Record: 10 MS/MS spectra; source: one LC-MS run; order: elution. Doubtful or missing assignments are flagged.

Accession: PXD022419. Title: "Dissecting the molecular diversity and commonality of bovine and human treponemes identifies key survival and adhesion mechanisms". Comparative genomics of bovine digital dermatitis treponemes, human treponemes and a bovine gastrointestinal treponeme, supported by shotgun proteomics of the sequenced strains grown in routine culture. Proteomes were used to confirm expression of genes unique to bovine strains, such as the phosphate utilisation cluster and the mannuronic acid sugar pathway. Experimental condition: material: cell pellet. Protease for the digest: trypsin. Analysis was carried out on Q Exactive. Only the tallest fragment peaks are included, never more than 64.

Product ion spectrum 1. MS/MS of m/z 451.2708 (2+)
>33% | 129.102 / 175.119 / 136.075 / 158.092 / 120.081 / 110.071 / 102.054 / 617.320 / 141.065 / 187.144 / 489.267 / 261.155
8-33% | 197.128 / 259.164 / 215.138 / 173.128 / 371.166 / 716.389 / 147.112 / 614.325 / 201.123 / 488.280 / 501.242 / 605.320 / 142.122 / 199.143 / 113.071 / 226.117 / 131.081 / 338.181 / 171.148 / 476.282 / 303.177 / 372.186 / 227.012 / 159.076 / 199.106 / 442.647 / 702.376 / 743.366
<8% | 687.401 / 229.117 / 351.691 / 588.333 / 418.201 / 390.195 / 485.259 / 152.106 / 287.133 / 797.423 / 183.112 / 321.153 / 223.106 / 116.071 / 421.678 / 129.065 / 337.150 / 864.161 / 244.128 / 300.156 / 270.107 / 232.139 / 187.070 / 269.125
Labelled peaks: y1 at 147.112, y2 at 261.155, y3 at 390.195, y4 at 489.267, y5 at 588.333, y6 at 687.401, b2 at 215.138, y1-H2O at 129.102, y2-NH3 at 244.128, y3-H2O at 372.186, b2-H2O at 197.128, a2 at 187.144, imm. E at 102.054
Possible peptides:
1) LTVVVENK [very high]
Share of listed intensity explained: 29%
Protein match: Lipoprotein (HMPREF9195_00097, A0AA87NUZ8)

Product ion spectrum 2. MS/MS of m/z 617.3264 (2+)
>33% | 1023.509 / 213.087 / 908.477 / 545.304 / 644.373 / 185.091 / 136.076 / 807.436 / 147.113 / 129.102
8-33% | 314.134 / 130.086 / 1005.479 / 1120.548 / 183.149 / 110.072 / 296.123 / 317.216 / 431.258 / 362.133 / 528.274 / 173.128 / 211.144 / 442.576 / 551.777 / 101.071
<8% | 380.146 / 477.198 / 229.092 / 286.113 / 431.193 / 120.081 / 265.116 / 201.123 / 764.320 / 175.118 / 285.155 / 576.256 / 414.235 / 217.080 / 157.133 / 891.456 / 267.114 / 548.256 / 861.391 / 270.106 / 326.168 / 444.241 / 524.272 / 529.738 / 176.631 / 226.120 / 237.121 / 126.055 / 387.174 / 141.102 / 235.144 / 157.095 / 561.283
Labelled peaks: y1 at 147.113, y3 at 317.216, y4 at 431.258, y5 at 545.304, y6 at 644.373, y7 at 807.436, y8 at 908.477, y9 at 1023.509, y10 at 1120.548, b2 at 211.144, b3 at 326.168, y1-H2O at 129.102, y1-NH3 at 130.086, y4-NH3 at 414.235, y5-NH3 at 528.274, y8-NH3 at 891.456, y10-H2O^2 at 551.777, a2 at 183.149, int(PD-CO) at 185.091, int(PD) at 213.087, int(DT) at 217.080, int(NN) at 229.092, int(TY-CO) at 237.121, int(TY) at 265.116, int(NGI) at 285.155, int(NNG) at 286.113, int(PDT-H2O) at 296.123, int(PDT) at 314.134, int(DTY-H2O) at 362.133, int(DTY) at 380.146, int(PDTY) at 477.198, imm. Y at 136.076
Possible peptides:
1) LPDTYVNNGIK [very high]
Share of listed intensity explained: 84%
Protein match: D-isomer specific 2-hydroxyacid dehydrogenase NAD-binding domain-containing protein (HMPREF9195_01354, A0AA87NUD9)

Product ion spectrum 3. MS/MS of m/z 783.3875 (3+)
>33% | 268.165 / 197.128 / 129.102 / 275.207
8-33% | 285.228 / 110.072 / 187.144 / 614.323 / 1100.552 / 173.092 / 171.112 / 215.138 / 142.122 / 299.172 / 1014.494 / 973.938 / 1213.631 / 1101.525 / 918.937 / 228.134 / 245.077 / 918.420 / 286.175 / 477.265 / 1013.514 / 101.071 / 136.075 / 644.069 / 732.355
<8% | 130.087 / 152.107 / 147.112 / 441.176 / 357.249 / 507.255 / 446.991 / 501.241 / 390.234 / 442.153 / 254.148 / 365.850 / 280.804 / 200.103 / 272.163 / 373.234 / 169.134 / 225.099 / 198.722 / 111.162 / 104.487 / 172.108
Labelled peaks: y1 at 147.112, y2 at 275.207, y3 at 390.234, y4 at 477.265, y5 at 614.323, y8 at 1013.514, y8^2 at 507.255, y9 at 1100.552, y10 at 1213.631, y16^2 at 918.420, b2 at 215.138, b3 at 286.175, b20^2 at 1101.525, y1-H2O at 129.102, y1-NH3 at 130.087, y17-NH3^2 at 973.938, b2-H2O at 197.128, b3-H2O at 268.165, a2 at 187.144, int(AV) at 171.112, int(QA-CO) at 172.108, int(TA) at 173.092, int(QA) at 200.103, int(SH) at 225.099, int(VQ) at 228.134, int(DE) at 245.077, int(AVQ) at 299.172, int(YISH) at 501.241, imm. Q at 101.071, imm. H at 110.072, imm. Y at 136.075
Possible peptides:
1) LTAVQAGSDEYISHYVHSDKK [very high]
Share of listed intensity explained: 78%
Protein match: Elongation factor Ts (tsf, A0AA87TEG1)

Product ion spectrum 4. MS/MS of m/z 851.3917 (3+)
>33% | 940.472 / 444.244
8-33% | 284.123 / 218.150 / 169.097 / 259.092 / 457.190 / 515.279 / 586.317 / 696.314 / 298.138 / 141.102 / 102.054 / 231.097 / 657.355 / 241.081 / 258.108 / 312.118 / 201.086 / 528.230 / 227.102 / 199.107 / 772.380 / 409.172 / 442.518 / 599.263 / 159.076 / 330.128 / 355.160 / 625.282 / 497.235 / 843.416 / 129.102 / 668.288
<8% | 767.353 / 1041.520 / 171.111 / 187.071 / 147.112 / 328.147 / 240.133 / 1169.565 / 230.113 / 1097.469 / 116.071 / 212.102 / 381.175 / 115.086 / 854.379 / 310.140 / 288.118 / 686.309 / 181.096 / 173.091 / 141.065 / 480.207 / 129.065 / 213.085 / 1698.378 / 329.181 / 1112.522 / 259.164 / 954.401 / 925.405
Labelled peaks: y1 at 147.112, y2 at 218.150, y4 at 444.244, y5 at 515.279, y6 at 586.317, y7 at 657.355, y7^2 at 329.181, y8 at 772.380, y9 at 843.416, y10 at 940.472, y11 at 1041.520, y13 at 1169.565, b2 at 259.092, b3 at 330.128, b7 at 696.314, b9 at 954.401, y1-H2O at 129.102, b2-H2O at 241.081, b3-H2O at 312.118, b4-H2O at 409.172, b5-H2O at 480.207, a1 at 102.054, a2 at 231.097, int(GA) at 129.065, int(AS-H2O) at 141.065, int(AP-CO) at 141.102, int(AS) at 159.076, int(AP) at 169.097, int(PT-CO) at 171.111, int(AT) at 173.091, int(PT-H2O) at 181.096, int(EG) at 187.071, int(PT) at 199.107, int(EA) at 201.086, int(AAS-H2O) at 212.102, int(PE) at 227.102, int(AAS) at 230.113, int(APA) at 240.133, int(AEG) at 258.108, int(PAD) at 284.123, int(SAE) at 288.118, int(EAP) at 298.138, int(PTE-H2O) at 310.140, int(PTE) at 328.147, int(PADA) at 355.160, int(PTEE) at 457.190, int(PADAAA) at 497.235, int(PTEEA) at 528.230, int(PTEEAA) at 599.263, int(PAPTEE) at 625.282
Possible peptides:
1) EEAPAPTEEAASAEGATPADAAAPEAK [very high]
Share of listed intensity explained: 91%
Protein match: Large ribosomal subunit protein bL25 (rplY, A0AA87TEQ7)

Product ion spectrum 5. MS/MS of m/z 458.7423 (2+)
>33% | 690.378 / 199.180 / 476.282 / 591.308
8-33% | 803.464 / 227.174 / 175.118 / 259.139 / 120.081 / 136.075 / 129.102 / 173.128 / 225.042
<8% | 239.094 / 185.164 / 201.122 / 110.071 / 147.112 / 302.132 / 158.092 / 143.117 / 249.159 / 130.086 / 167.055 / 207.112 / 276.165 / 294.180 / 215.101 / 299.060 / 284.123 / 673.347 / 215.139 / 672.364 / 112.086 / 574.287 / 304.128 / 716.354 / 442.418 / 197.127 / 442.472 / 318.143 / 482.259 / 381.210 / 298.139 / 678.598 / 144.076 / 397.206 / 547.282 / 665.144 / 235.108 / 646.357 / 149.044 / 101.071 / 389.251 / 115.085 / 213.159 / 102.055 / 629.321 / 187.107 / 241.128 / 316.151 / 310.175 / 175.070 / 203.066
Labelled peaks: y1 at 147.112, y2 at 294.180, y3 at 381.210, y4 at 482.259, y5 at 629.321, y6 at 716.354, b2 at 201.122, y1-H2O at 129.102, y1-NH3 at 130.086, a2 at 173.128, imm. F at 120.081
Possible peptides:
1) ISSFTSFK [high]
Share of listed intensity explained: 10%
Protein match: UDP-N-acetylenolpyruvoylglucosamine reductase (murB, A0AA87TES4)
Probable co-eluting peptide: ILVDSITR (2+, m/z 458.78): y1 at 175.118, b2 at 227.174, y2 at 276.165, y3 at 389.251, y4 at 476.282, y5 at 591.308, y6 at 690.378

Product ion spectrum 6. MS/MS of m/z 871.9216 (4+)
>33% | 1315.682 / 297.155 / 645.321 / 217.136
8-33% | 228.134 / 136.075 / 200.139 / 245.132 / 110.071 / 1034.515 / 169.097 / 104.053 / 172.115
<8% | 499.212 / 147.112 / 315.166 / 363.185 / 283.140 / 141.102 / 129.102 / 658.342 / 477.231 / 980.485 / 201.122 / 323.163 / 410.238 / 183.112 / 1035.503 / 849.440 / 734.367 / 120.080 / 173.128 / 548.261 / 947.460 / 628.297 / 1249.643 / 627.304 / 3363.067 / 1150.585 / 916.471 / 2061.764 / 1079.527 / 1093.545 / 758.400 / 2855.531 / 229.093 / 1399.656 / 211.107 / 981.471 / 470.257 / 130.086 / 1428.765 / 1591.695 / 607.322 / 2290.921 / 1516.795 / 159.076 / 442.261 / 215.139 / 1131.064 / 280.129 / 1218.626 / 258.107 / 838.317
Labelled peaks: y1 at 147.112, y3 at 363.185, y4 at 477.231, y5 at 548.261, y6 at 645.321, y6^2 at 323.163, y7 at 758.400, y9 at 916.471, y10 at 1079.527, b2 at 245.132, b8 at 980.485, b10 at 1150.585, b11 at 1249.643, b26^3 at 947.460, y1-H2O at 129.102, y1-NH3 at 130.086, y6-H2O at 627.304, y6-NH3 at 628.297, a2 at 217.136, int(ADA) at 258.107, int(PAN) at 283.140, int(LVQE) at 470.257, int(PANTD) at 499.212, imm. M at 104.053, imm. H at 110.071, imm. Y at 136.075
Possible peptides:
1) MLVQELHELGVADAEQDAHGYVYGTIPANTDK [high]
Share of listed intensity explained: 42%
Protein match: Peptidase T (HMPREF9195_00208, A0AA87NU30)
Probable co-eluting peptide: NLSIPAISNVTEESIR (2+, m/z 871.97): b2 at 228.134, b3 at 315.166, y6 at 734.367, y11 at 1218.626, y12 at 1315.682, y13 at 1428.765

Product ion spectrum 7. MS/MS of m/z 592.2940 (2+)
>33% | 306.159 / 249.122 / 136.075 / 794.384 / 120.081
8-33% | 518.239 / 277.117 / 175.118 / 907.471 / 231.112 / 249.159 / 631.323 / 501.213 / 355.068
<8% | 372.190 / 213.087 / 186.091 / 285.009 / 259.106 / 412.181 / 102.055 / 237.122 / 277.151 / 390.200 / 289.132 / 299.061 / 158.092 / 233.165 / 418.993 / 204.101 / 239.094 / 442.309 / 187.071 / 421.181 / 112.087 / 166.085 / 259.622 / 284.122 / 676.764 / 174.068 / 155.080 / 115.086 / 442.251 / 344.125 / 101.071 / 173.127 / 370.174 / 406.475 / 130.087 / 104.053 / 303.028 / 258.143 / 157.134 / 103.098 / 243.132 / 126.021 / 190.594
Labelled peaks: y1 at 175.118, y2 at 306.159, y3 at 421.181, y4 at 518.239, y4^2 at 259.622, y5 at 631.323, y6 at 794.384, y7 at 907.471, b2 at 277.117, b3 at 390.200, y1-NH3 at 158.092, y2-NH3 at 289.132, y4-NH3 at 501.213, b2-H2O at 259.106, b3-H2O at 372.190, a1 at 102.055, a2 at 249.122, int(PD) at 213.087, int(PDM) at 344.125, imm. M at 104.053, imm. R-NH3 at 112.087, imm. F at 120.081, imm. Y at 136.075
Possible peptides:
1) EFLYIPDMR [very high]
Share of listed intensity explained: 79%
Protein match: Outer membrane lipoprotein BamD-like domain-containing protein (HMPREF9195_01502, A0AA87TG43)

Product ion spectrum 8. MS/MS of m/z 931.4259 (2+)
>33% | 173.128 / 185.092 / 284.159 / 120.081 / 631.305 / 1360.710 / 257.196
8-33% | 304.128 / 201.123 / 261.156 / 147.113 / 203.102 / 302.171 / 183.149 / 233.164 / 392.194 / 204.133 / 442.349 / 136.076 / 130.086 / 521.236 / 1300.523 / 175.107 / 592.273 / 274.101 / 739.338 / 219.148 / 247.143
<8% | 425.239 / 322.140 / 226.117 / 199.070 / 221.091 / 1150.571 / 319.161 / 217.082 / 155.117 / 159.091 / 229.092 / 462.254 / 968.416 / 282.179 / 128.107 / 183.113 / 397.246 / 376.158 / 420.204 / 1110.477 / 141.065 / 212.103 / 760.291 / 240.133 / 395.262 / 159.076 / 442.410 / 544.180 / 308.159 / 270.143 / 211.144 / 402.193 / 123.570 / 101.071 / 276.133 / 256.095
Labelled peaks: y1 at 147.113, y2 at 261.156, y3 at 392.194, y4 at 521.236, y5 at 592.273, y6 at 739.338, y11 at 1300.523, b2 at 203.102, b3 at 302.171, y1-NH3 at 130.086, b2-H2O at 185.092, b3-H2O at 284.159, a2 at 175.107, int(NNF) at 376.158, imm. F at 120.081
Possible peptides:
1) TTVFLSDMNNFAEMNK [very high]
Share of listed intensity explained: 38%

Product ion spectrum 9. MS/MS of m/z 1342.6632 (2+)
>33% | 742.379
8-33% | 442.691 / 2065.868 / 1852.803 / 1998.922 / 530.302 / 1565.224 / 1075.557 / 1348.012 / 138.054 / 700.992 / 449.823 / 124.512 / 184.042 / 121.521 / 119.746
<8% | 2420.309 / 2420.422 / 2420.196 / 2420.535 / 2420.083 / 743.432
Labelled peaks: y4 at 530.302, y6 at 742.379, y9 at 1075.557
Possible peptides:
1) FTLAGNVEEYGISLDSFVPDNIQR [low]

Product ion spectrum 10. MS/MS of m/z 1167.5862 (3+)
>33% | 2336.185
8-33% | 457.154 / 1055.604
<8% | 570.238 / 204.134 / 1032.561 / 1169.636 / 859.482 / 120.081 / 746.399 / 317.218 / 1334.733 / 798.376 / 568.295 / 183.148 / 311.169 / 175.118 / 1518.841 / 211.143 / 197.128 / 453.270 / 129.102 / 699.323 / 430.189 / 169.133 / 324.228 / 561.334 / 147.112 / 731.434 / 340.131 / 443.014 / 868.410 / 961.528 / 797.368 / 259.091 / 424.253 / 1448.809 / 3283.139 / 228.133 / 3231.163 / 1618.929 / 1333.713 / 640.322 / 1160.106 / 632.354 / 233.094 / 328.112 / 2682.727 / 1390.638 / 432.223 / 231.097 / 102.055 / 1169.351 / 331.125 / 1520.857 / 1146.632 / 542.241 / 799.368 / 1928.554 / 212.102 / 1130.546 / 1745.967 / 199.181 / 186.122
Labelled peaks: y1 at 147.112, y2 at 204.134, y3 at 317.218, y6 at 632.354, y7 at 746.399, y8 at 859.482, y10 at 1055.604, y11 at 1169.636, b13 at 1390.638, y1-H2O at 129.102, y2-H2O at 186.122, b3-H2O at 340.131, a1 at 102.055, a2 at 233.094, imm. F at 120.081
Possible peptides:
1) EMPLLEDMVGGFAVLITEDDGVNPVINTDVIGK [high]
Share of listed intensity explained: 21%
Protein match: DUF5940 domain-containing protein (HMPREF9195_01244, A0AA87TGM3)